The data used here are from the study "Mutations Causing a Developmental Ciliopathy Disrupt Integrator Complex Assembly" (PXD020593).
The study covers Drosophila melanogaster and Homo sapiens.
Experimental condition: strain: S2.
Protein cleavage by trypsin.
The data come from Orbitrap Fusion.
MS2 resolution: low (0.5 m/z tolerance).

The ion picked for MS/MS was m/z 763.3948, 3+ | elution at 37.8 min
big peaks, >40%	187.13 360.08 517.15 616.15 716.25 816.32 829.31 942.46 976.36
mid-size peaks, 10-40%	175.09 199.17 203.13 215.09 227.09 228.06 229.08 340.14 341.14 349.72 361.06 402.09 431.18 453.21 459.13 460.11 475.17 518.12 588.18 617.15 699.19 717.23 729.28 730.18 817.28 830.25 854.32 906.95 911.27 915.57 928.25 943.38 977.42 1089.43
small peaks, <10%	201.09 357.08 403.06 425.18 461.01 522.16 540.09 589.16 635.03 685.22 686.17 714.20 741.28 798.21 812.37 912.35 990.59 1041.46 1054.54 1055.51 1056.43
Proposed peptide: IDMVPELLSSNLC(cam)SLVGGVER
Estimated probability: 99%
Could also be: none
Modifications: carbamidomethylation on C13; Precursor error: +3.2 ppm
Ions assigned:
y1	175.09
y4	460.11
y5	517.15
y6	616.15
y7	729.28
y8	816.32
y9	976.36
y10	1089.43
y17 2+	915.57
b2	229.08
b3	360.08
b4	459.13
b6	685.22
b7	798.21
a2	201.09
b3 isotope	361.06
y4 isotope	461.01
y5 isotope	518.12
y6 isotope	617.15
y7 isotope	730.18
y8 isotope	817.28
y9 isotope	977.42